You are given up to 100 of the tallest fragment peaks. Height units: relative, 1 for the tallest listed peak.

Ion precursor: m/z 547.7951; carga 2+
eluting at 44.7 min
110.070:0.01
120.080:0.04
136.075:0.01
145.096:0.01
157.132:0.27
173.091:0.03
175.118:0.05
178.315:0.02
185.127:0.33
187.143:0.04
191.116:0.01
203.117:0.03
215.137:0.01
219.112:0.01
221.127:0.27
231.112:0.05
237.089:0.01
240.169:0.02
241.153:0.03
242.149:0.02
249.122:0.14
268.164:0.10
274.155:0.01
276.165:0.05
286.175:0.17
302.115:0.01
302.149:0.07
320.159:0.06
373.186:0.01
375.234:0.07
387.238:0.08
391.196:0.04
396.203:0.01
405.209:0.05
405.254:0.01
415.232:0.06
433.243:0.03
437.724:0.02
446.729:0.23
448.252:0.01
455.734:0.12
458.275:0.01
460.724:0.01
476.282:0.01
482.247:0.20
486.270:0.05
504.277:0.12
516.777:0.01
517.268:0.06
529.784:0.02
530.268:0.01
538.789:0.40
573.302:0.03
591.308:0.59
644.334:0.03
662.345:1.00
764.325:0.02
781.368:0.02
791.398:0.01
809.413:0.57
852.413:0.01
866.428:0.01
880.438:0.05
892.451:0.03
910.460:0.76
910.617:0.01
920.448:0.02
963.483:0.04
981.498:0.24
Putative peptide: LATFASEVTR 99%
Molecular formula: C48H79N13O16
Theoretical neutral mass: 1093.5768 Da
Error: -1.0 ppm
Precursor neutral mass: 1093.576 Da
Order not shown by the fragments: none
Assigned peaks:
120.080  Imm-F
145.096  internal-AT-CO
157.132  a(2)
173.091  internal-AT
175.118  y(1)
185.127  b(2)
191.116  internal-FA-CO
219.112  internal-FA
221.127  internal-TF-CO
231.112  internal-TF-H2O
249.122  internal-TF
268.164  b(3)-H2O
276.165  y(2)
286.175  b(3)
302.149  internal-ATF-H2O
320.159  internal-ATF
375.234  y(3)
391.196  internal-ATFA
396.203  y(7)-H2O 2+
405.209  y(7) 2+
415.232  b(4)-H2O
433.243  b(4)
446.729  y(8)-H2O 2+
455.734  y(8) 2+
476.282  a(5)
482.247  y(9)-H2O 2+
486.270  b(5)-H2O
504.277  b(5)
538.789  prec-H2O 2+
573.302  b(6)-H2O
591.308  b(6)
644.334  y(6)-H2O
662.345  y(6)
791.398  y(7)-H2O
809.413  y(7)
892.451  y(8)-H2O
910.460  y(8)
963.483  y(9)-H2O
981.498  y(9)

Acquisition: The study's record names Yarrowia lipolytica and Rhodotorula toruloides. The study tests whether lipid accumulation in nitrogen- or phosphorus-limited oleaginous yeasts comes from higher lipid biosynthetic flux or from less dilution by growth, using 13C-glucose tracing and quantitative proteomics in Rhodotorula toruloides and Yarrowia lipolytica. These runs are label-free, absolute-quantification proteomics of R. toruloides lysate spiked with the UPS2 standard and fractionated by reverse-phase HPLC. The sample: strain: IFO0880; material: cells; method: label-free data-dependent acquisition, Orbitrap Fusion Lumos. Digest: trypsin. The data were collected using HCD fragmentation.